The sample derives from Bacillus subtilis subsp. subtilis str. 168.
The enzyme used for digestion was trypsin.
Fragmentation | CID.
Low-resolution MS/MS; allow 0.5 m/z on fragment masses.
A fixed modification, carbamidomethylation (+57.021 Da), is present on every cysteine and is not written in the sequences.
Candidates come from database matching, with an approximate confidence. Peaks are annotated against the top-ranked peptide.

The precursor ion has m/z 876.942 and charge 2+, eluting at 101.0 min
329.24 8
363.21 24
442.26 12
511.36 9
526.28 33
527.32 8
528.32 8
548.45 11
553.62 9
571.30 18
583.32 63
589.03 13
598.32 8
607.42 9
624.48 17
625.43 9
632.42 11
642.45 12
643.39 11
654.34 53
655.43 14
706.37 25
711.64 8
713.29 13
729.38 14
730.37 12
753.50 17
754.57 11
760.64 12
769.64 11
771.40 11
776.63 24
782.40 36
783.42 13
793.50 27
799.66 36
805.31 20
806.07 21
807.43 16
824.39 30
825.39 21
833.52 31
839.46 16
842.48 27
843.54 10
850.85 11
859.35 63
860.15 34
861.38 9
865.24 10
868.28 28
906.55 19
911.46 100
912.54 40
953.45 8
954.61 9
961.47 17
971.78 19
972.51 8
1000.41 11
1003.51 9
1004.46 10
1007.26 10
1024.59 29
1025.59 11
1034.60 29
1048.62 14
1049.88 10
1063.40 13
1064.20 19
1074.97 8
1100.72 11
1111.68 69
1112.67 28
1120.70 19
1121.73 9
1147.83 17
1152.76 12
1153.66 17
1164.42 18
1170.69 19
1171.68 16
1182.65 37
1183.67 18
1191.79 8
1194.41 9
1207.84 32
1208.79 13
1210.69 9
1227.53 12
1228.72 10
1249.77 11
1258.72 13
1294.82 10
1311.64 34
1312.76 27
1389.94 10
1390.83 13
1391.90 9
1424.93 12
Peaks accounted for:
- 363.21: y3+ +TSR
- 526.28: y4+ +Y
- 583.32: y5+ +G
- 654.34: y6+ +A
- 782.40: y7+ +Q
- 911.46: y8+ +E
- 1024.59: y9+ +I
- 1111.68: y10+ +S
- 1182.65: y11+ +A
- 1311.64: y12+ +E
- 769.64: y14++ +LL
- 329.24: b3+ +TNL
- 442.26: b4+ +L
- 571.30: b5+ +E
- 642.45: b6+ +A
- 729.38: b7+ +S
- 842.48: b8+ +I
- 1170.69: b11+ +EQA
- 527.32: y4+ isotope
- 655.43: y6+ isotope
- 783.42: y7+ isotope
- 843.54: b8+ isotope
- 912.54: y8+ isotope
- 1025.59: y9+ isotope
- 1112.67: y10+ isotope
- 1171.68: b11+ isotope
- 1183.67: y11+ isotope
- 1312.76: y12+ isotope
Hits:
1. TNLLEASIEQAGYTSR - 99%
Calculated monoisotopic mass: 1751.8690 Da
Organism: Bacillus subtilis
Observed mass: 1751.869 Da
Stretches of unproven order: T1-N2, T14-R16